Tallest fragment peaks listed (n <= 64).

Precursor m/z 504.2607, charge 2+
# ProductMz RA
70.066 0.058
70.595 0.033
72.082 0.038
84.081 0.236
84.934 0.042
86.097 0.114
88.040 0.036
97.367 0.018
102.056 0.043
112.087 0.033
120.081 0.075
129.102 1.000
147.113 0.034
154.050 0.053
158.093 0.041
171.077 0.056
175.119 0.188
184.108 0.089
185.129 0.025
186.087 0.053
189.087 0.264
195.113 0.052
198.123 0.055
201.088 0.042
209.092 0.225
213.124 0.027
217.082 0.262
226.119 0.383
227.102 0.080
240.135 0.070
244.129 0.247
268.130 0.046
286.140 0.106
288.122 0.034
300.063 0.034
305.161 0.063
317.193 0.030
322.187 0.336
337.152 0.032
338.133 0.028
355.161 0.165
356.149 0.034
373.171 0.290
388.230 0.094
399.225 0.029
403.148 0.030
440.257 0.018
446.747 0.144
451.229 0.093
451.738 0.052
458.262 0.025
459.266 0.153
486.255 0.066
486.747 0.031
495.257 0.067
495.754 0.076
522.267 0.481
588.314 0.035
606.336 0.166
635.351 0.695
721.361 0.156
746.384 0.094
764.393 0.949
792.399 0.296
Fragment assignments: 175.12 (y(1) +R) | 322.19 (y(2) +F) | 451.23 (y(3) +E) | 522.27 (y(4) +A) | 635.35 (y(5) +I) | 764.39 (y(6) +E) | 446.75 (y(7) 2+ +K) | 244.13 (b(2) +DK) | 373.17 (b(3) +E) | 486.26 (b(4) +I) | 158.09 (y(1)-NH3) | 305.16 (y(2)-NH3) | 746.38 (y(6)-H2O) | 226.12 (b(2)-H2O) | 227.10 (b(2)-NH3) | 355.16 (b(3)-H2O) | 88.04 (a(1)) | 458.26 (a(4)) | 495.26 (parent-H2O 2+) | 185.13 (internal-IA) | 201.09 (internal-AE) | 84.08 (imm(K-NH3)) | 86.10 (imm(L/I)) | 102.06 (imm(E)) | 112.09 (imm(R-NH3)) | 120.08 (imm(F)) | 495.75 (parent-H2O 2+ isotope)
Putative IDs:
  DKEIAEFR, 99%
Error: -1.5 ppm; Explained intensity: 57%; Backbone bonds with an ion: 7 of 7; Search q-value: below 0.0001; Protein: NAD(P) transhydrogenase subunit alpha (Pden_4048, A1B9C0); Position in protein: 402-409; Measured neutral mass: 1006.507 Da
Probably mixed in: SEADFAAAAR (2+), giving 217.08 (b(2)) | 317.19 (y(3)) | 388.23 (y(4)) | 403.15 (b(4)) | 459.27 (y(5)) | 606.34 (y(6)) | 721.36 (y(7)) | 792.40 (y(8))

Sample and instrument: Species sampled: Paracoccus denitrificans SD1. Sample conditions: material: cells. The proteins had been digested by trypsin. The mass spectrometer used was Orbitrap Exploris 480, with HCD as the fragmentation method.